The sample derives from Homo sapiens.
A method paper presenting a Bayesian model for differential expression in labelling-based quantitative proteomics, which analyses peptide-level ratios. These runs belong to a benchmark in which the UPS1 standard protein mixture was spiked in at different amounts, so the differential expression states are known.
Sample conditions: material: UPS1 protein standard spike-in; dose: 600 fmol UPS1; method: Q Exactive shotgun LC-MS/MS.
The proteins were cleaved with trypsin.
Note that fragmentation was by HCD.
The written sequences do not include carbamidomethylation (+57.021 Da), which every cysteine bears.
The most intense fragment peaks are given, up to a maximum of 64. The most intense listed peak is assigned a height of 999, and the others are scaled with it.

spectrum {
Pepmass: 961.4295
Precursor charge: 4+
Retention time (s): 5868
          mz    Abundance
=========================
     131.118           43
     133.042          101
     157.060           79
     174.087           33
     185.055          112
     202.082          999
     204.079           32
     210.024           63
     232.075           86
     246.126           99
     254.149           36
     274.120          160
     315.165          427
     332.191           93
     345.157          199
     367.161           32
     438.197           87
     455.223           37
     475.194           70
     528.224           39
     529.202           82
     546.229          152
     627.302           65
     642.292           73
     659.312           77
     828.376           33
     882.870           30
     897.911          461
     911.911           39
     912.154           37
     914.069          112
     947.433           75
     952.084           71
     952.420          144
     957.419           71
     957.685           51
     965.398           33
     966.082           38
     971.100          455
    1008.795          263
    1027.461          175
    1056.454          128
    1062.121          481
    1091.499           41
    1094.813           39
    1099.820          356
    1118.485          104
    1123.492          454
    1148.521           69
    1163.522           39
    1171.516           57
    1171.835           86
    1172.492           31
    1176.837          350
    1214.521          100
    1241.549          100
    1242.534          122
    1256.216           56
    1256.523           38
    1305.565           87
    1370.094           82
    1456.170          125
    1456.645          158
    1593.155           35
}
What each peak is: {"627.302": "y10²⁺", "897.911": "y15²⁺", "947.433": "y16²⁺ +V", "1027.461": "y17²⁺ +C", "1091.499": "y18²⁺ +K", "1148.521": "y19²⁺ +N", "1241.549": "y21²⁺ +GE", "1305.565": "y22²⁺ +Q", "1370.094": "y23²⁺ +E", "952.084": "y24³⁺ +D", "971.100": "y25³⁺ +G", "1008.795": "y26³⁺ +I", "1062.121": "y27³⁺ +C", "1099.820": "y28³⁺ +L", "1123.492": "y29³⁺ +A", "1176.837": "y30³⁺ +C", "1214.521": "y31³⁺ +L", "202.082": "b2 +SN", "315.165": "b3 +L", "475.194": "b4 +C", "546.229": "b5 +A", "659.312": "b6 +L", "185.055": "b2-NH3", "528.224": "b5-H2O", "529.202": "b5-NH3", "642.292": "b6-NH3", "174.087": "a2", "204.079": "int CA-CO", "232.075": "int CA", "246.126": "int LC-CO", "274.120": "int LC", "345.157": "int LCA", "133.042": "immonium C(cam)", "952.420": "y24³⁺+i"}
Likeliest peptide: SNLCALCIGDEQGENKCVPNSNERYYGYTGAFR
Match probability: 99%
Also possible: none found
Modified residues: only the fixed ones
Monoisotopic mass: 3841.6883 Da
Mass error: +0.2 ppm
Matched intensity: 77%
Residues the ladder does not order: S1-N2, G13-E14, P19-E23, R24-R33